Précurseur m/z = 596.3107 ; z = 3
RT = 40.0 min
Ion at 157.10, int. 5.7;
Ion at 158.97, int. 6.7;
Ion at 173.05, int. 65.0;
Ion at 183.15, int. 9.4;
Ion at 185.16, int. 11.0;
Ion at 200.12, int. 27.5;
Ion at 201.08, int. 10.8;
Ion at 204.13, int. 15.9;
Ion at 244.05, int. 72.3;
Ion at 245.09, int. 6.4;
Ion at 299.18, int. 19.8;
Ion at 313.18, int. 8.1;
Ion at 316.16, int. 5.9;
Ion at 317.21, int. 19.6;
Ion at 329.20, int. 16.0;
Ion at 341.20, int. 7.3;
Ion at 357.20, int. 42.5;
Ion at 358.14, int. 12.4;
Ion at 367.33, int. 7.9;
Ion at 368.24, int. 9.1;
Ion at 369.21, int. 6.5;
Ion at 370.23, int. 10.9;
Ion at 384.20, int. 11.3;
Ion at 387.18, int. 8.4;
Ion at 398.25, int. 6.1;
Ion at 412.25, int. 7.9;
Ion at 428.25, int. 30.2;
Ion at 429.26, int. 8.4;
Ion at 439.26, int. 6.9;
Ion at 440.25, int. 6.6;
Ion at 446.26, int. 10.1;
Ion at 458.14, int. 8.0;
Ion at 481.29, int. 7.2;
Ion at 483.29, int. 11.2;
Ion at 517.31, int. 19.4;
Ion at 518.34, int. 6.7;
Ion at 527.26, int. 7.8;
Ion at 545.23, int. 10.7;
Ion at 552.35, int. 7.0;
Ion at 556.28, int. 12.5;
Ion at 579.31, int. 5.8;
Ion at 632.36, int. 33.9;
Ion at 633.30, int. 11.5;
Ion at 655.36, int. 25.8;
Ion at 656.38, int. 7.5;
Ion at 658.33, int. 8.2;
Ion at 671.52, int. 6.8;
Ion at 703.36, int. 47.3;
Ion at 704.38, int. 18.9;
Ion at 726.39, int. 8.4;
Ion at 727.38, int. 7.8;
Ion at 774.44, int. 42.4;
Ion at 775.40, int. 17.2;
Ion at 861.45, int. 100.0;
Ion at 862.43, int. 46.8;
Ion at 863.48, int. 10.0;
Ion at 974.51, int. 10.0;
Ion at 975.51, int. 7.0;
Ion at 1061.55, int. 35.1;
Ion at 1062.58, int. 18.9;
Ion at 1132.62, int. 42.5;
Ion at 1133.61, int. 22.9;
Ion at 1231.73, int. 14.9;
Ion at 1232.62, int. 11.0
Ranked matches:
  [Carbamyl]-EAIAQVASISAADAEIGK 0.90
Formula: C75H127N21O29 | Theoretical neutral mass: 1785.9109 Da | Error: -0.3 ppm | Intensity explained: 76% | Backbone bonds with an ion: 16 of 17 | Observed mass: 1785.910 Da | Order taken from the database: G17-K18
Peak assignments: [(173.05, "b(1)"), (204.13, "y(2)"), (244.05, "b(2)"), (299.18, "y(3)-H2O"), (317.21, "y(3)"), (329.20, "a(3)"), (357.20, "b(3)"), (358.14, "b(3) 13C"), (428.25, "b(4)"), (446.26, "y(4)"), (517.31, "y(5)"), (518.34, "y(5) 13C"), (556.28, "b(5)"), (632.36, "y(6)"), (633.30, "y(6) 13C"), (655.36, "b(6)"), (656.38, "b(6) 13C"), (703.36, "y(7)"), (704.38, "y(7) 13C"), (726.39, "b(7)"), (774.44, "y(8)"), (775.40, "y(8) 13C"), (861.45, "y(9)"), (862.43, "y(9) 13C"), (974.51, "y(10)"), (975.51, "y(10) 13C"), (1061.55, "y(11)"), (1062.58, "y(11) 13C"), (1132.62, "y(12)"), (1133.61, "y(12) 13C"), (1231.73, "y(13)"), (1232.62, "y(13) 13C")]

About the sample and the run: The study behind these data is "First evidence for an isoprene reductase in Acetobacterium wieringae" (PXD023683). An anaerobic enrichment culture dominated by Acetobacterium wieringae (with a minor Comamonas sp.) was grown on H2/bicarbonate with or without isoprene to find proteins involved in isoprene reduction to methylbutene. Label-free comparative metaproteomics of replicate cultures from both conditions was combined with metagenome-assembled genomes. Conditions of this sample: organism: enrichment culture (Acetobacterium wieringae and Comamonas sp.); material: cells; medium: H2/bicarbonate minimal medium; treatment: no isoprene; time: 10 days. Digestion of the proteins employed trypsin. Spectra from Orbitrap Fusion Lumos, fragmentation method HCD. MS2 resolution: low (0.5 m/z tolerance).